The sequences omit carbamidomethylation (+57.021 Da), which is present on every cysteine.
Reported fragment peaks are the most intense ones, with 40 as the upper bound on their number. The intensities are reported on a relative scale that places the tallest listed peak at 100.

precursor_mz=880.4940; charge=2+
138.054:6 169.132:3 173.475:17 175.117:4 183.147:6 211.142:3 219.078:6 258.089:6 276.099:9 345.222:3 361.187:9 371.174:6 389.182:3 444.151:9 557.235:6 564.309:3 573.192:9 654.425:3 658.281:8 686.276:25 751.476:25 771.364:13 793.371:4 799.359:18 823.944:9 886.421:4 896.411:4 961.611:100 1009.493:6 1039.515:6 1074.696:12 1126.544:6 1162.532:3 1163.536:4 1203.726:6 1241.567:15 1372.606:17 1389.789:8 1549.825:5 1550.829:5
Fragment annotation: 175.117 y1+; 345.222 y3+; 654.425 y6+; 751.476 y7+; 961.611 y9+; 1074.696 y10+; 1203.726 y11+; 1389.789 y13+; 1549.825 y14+; 823.944 y15++; 211.142 b2+; 371.174 b3+; 557.235 b5+; 686.276 b6+; 799.359 b7+; 896.411 b8+; 1009.493 b9+; 183.147 a2+; 658.281 a6+; 771.364 a7+; 258.089 int(PC); 444.151 int(PCGE); 573.192 int(PCGEE); 1550.829 y14+ isotope
Matches:
  LPCGEEIPLPPIVLGR: 99%
Formula: C80H134N20O22S
Calculated monoisotopic mass: 1758.9702 Da
Precursor error: +1.8 ppm
Explained intensity: 72%
Bonds covered: 11 of 15
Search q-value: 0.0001
Measured neutral mass: 1758.973 Da
Order not shown by the fragments: G4-E5, P11-V13, L14-G15

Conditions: Organism of origin: Labeo rohita. The sample: material: intestine tissue; treatment: vehicle (PBS injection); time: 48 hours post infection. Peptides were produced with trypsin as the protease. Measured on Orbitrap Fusion (HCD).